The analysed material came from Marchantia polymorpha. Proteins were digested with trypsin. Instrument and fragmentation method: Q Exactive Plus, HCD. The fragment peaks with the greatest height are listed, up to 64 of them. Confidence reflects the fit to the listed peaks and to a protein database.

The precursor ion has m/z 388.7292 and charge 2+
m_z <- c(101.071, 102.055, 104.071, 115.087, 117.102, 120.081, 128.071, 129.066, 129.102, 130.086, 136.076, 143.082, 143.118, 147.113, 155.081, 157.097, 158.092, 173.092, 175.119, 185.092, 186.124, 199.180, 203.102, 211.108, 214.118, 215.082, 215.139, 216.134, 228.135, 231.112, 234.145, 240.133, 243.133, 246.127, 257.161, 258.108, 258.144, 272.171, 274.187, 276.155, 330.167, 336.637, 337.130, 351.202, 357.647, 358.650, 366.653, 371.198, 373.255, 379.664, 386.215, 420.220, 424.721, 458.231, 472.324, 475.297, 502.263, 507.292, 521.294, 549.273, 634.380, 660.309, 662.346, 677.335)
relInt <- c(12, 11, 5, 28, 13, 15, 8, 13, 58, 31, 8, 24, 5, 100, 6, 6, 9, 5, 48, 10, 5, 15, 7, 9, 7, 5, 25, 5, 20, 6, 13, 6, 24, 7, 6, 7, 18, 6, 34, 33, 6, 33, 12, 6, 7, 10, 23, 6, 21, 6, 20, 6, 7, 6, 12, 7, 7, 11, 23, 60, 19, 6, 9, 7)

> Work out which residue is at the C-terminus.
K, that is, lysine.

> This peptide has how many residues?
It contains 8 residues.

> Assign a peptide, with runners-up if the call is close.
{"AALSTVSK": "98%"}

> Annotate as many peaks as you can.
mz,ion
147.113,y(1)+
234.145,y(2)+
521.294,y(5)+
634.380,y(6)+
143.082,b(2)+
129.102,y(1)-H2O+
130.086,y(1)-NH3+
216.134,y(2)-H2O+
115.087,a(2)+